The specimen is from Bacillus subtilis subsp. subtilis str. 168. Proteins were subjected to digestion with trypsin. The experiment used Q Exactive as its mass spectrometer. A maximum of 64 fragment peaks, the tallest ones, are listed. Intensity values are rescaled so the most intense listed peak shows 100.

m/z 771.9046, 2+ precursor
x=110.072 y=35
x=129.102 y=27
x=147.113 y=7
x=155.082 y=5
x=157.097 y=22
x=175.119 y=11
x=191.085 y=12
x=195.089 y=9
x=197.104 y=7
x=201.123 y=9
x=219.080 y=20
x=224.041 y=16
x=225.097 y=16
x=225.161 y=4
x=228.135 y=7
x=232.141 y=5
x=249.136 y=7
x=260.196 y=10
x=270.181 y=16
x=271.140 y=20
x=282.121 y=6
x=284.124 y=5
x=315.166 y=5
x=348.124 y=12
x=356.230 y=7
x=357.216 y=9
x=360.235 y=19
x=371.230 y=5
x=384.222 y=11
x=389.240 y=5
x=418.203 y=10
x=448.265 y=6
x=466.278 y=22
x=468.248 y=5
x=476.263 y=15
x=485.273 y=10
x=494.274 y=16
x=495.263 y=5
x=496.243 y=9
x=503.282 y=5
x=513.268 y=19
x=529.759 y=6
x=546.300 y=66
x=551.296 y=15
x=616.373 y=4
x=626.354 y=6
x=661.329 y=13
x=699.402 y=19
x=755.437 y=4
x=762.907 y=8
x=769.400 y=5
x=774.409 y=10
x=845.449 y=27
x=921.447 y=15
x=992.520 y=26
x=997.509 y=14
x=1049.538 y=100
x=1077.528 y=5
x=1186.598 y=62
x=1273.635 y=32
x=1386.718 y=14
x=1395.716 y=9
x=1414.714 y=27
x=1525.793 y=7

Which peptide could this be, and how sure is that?
GVLSHGFALDGEGRK (confidence 99%)

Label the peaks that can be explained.
y1 +K 147.113
y3 +GR 360.235
y5 +GE 546.300
y6 +D 661.329
y7 +L 774.409
y8 +A 845.449
y9 +F 992.520
y10 +G 1049.538
y11 +H 1186.598
y12 +S 1273.635
y13 +L 1386.718
b2 +GV 157.097
b3 +L 270.181
b4 +S 357.216
b5 +H 494.274
b6 +G 551.296
b8 +FA 769.400
b10 +LD 997.509
b5-H2O 476.263
a2 129.102
a5 466.278
precursor-H2O++ 762.907
HG internal 195.089
SH-CO internal 197.104
LS internal 201.123
SH internal 225.097
SHG internal 282.121
immonium H 110.072

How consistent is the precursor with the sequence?
Against the calculated m/z of 771.9048, the error is -0.3 ppm.